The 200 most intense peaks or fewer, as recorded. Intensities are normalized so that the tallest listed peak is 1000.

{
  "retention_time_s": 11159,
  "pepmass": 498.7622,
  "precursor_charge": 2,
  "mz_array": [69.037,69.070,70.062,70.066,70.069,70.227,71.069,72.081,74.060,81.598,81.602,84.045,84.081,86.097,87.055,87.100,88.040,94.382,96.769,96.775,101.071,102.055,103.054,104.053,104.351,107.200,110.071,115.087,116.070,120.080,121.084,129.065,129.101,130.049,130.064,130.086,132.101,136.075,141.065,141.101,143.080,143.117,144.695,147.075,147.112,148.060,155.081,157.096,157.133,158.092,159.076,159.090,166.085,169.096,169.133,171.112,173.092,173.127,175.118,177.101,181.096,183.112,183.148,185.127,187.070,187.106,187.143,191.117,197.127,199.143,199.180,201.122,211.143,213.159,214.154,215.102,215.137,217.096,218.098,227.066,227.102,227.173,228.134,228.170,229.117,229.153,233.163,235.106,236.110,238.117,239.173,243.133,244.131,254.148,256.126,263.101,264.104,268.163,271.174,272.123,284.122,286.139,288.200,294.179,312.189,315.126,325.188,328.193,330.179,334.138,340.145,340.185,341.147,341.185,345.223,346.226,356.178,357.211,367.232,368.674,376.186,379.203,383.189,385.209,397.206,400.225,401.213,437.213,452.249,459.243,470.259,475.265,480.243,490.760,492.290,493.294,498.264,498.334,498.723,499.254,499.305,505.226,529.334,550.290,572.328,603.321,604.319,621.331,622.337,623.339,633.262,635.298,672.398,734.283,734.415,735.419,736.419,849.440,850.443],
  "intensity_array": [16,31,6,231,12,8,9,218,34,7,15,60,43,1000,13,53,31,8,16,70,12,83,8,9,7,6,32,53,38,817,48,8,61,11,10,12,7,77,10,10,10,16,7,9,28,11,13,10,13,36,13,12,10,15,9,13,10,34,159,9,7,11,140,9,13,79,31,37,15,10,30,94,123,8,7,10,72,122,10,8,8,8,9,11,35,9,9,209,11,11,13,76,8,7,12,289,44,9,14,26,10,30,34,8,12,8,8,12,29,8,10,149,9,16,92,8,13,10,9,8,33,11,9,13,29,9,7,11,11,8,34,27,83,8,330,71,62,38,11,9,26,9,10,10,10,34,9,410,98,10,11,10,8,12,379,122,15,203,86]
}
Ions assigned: 175.118 -> y1; 288.200 -> y2; 345.223 -> y3; 492.290 -> y4; 621.331 -> y5; 734.415 -> y6; 849.440 -> y7; 263.101 -> b2; 376.186 -> b3; 505.226 -> b4; 158.092 -> y1-NH3; 271.174 -> y2-NH3; 328.193 -> y3-NH3; 475.265 -> y4-NH3; 603.321 -> y5-H2O; 235.106 -> a2; 143.117 -> int GL-CO; 171.112 -> int GL; 201.122 -> int DI-CO; 215.137 -> int IE-CO; 229.117 -> int DI; 243.133 -> int IE; 334.138 -> int EFG; 84.045 -> immonium E-H2O; 86.097 -> immonium L/I; 88.040 -> immonium D; 102.055 -> immonium E; 120.080 -> immonium F; 87.100 -> immonium L/I isotope; 121.084 -> immonium F isotope; 236.110 -> a2 isotope; 264.104 -> b2 isotope; 346.226 -> y3 isotope; 493.294 -> y4 isotope; 604.319 -> y5-H2O isotope; 622.337 -> y5 isotope; 623.339 -> y5 2nd isotope; 735.419 -> y6 isotope; 736.419 -> y6 2nd isotope; 850.443 -> y7 isotope
Hits:
1. FDIEFGLR (99%)
Molecular formula: C47H69N11O13
Calculated monoisotopic mass: 995.5076 Da
Error: +2.2 ppm
Matched intensity: 64%
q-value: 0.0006
Order taken from the database: none

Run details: Conditions of this sample: organism: Synechococcus; treatment: cyanophage infection. The peptides result from digestion with trypsin. Precursors were fragmented using HCD; instrument: Q Exactive.